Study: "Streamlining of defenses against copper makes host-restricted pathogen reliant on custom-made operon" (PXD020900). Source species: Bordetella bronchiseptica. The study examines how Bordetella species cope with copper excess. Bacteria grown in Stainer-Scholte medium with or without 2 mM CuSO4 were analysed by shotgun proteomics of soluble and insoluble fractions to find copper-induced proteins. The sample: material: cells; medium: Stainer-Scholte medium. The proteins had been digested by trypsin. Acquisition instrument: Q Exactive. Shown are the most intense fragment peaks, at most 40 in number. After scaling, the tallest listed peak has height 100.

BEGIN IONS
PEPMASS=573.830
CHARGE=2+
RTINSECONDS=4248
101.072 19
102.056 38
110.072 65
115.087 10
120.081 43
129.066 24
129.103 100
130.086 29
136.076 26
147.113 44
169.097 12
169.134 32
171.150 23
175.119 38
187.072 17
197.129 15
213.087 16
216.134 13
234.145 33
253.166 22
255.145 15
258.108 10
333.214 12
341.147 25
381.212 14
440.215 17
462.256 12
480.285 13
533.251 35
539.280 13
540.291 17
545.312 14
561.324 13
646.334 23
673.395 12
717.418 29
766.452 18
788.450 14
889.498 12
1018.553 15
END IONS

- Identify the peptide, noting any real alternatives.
  KPDQVVVFSK [99%]

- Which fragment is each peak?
  147.113: y1 +K; 234.145: y2 +S; 381.212: y3 +F; 480.285: y4 +V; 1018.553: y9; 766.452: b7; 129.103: y1-H2O; 130.086: y1-NH3; 216.134: y2-H2O; 341.147: int. PDQ; 440.215: int. PDQV; 539.280: int. PDQVV; 101.072: imm Q; 120.081: imm F

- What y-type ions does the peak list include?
  y1, y2, y3, y4 and y9.

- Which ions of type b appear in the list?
  b7.

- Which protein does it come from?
  Glutaredoxin domain protein (L490_2831, A0ABR4RCJ5), residues 169 to 178.

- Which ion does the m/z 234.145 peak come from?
  The identity of the m/z 234.145 peak is y2: the last 2 residues (SK), charge 1+.